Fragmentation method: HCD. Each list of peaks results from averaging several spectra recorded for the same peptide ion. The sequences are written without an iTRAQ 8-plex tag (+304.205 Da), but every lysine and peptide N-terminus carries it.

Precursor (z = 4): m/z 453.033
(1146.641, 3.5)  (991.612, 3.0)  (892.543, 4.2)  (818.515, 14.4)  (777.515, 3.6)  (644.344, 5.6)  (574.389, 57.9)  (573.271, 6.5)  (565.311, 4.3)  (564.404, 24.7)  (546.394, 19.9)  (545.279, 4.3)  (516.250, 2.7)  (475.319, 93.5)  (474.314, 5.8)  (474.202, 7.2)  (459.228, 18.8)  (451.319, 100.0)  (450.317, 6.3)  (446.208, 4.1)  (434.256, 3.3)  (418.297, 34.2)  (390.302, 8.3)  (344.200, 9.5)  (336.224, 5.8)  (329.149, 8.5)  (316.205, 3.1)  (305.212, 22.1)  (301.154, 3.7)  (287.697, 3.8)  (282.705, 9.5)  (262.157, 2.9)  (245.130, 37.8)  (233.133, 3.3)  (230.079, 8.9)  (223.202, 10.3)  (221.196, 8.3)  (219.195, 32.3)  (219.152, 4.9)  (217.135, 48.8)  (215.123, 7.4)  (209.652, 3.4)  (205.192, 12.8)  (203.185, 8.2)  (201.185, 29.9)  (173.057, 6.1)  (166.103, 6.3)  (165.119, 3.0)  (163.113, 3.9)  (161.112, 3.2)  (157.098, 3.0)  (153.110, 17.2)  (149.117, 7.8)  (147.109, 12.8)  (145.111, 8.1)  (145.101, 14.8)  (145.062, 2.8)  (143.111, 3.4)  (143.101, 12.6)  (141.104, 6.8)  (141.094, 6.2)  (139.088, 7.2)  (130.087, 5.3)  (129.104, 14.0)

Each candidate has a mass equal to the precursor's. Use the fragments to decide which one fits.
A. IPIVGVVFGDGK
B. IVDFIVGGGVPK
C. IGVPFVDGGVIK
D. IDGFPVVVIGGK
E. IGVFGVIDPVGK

C, peptide IGVPFVDGGVIK. Number of matched b and y ions: 2 for A, 5 for B, 11 for C, 3 for D and 4 for E.

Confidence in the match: 99%
Assigned peaks: 129.104 int(GV-CO) | 145.062 int(DG-CO) | 157.098 int(GV) | 173.057 int(DG) | 217.135 int(PF-CO) | 230.079 int(DGG) | 245.130 int(PF) | 282.705 y2²⁺ | 305.212 tag ion | 329.149 int(VDGG) | 344.200 int(VPF) | 390.302 a1 | 418.297 b1 | 451.319 y1 | 459.228 int(PFVD) | 475.319 b2 | 516.250 int(PFVDG) | 546.394 a3 | 564.404 y2 | 573.271 int(PFVDGG) | 574.389 b3 | 777.515 y5 | 818.515 b5 | 892.543 y6 | 991.612 y7 | 1146.641 b9